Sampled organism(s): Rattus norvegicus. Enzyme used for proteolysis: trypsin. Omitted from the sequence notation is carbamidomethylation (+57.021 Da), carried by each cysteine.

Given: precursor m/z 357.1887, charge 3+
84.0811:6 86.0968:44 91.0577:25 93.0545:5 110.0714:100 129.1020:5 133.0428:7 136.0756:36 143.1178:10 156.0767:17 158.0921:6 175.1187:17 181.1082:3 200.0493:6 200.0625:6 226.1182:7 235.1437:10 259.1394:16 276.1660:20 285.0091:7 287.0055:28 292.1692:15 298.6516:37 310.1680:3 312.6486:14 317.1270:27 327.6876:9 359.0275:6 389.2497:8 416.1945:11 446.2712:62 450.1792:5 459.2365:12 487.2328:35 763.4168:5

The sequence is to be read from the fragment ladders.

The precursor appears at m/z 357.1887 with charge 3+; its neutral mass is 1068.544 Da.

The y ions, taken from the C-terminus, build up from water plus a proton (19.018):
y1 175.1187: +156.1009 = R
y2 276.1660: +101.0473 = T
y3 389.2497: +113.0837 = L/I
y4 446.2712: +57.0215 = G
From the final y ion to the full peptide (MH+): 623.28 = a stretch of undetermined residues

Reading the b ions from the N-terminus, with a proton (1.007) as the start:
b2 317.1270: +316.1197 = perhaps C(+57.02) + R (order unknown)
b3 416.1945: +99.0675 = V
b4 487.2328: +71.0383 = A

Given the precursor mass, the b ion at 487.2328 and the y ion at 446.2712 break bonds that are 137.05 apart: H

What the steps support is (316.1197 Da)VAHGLTR; they leave the rest open. L is written for L/I.

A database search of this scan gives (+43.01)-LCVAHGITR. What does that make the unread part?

The gap of 316.1197 is (+43.01)-LC(+57.02), calculated 316.121.
The whole peptide comes to 1068.550 Da, against 1068.544 measured.

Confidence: probable
Matched peaks: imm(L/I) = 86.0968 | imm(H) = 110.0714 | a1 = 129.1020 | imm(C(cam)) = 133.0428 | y1-NH3 = 158.0921 | y1 = 175.1187 | y2-NH3 = 259.1394 | y2 = 276.1660 | y5^2+ = 292.1692 | b5^2+ = 312.6486 | b2 = 317.1270 | y6^2+ = 327.6876 | y3 = 389.2497 | b3 = 416.1945 | y4 = 446.2712 | a4 = 459.2365 | b4 = 487.2328